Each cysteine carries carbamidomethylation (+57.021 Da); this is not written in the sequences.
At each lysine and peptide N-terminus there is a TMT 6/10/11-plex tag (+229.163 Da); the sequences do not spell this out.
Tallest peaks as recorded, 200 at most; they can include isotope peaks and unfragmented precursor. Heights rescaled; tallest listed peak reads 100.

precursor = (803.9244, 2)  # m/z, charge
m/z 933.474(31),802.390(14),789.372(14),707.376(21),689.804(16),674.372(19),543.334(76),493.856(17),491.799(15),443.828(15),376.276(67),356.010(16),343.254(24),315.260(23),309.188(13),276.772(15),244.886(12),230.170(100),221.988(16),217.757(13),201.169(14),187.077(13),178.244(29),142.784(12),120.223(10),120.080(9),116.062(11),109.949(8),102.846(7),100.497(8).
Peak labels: 376.276 (y1+), 707.376 (y4+), 933.474 (y6+), 343.254 (b1+), 543.334 (b3+), 674.372 (b4+), 315.260 (a1+), 230.170 (tag ion)
Possible sequences:
- IAEMPESEDK	high
Modifications: only the fixed ones
Formula: C63[13C]8H117N13[15N]2O24S
Calculated mass: 1605.8326 Da
Error: +1.0 ppm
Backbone bonds with an ion: 5 of 9
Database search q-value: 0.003
From protein: Testis-expressed protein 11 (TEX11, Q8IYF3)
Observed mass: 1605.834 Da

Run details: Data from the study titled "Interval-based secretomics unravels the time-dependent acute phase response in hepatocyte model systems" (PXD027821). Sample: Homo sapiens. Experimental condition: material: secretome (cell culture supernatant). Digestion was done with trypsin. MS used: Q Exactive.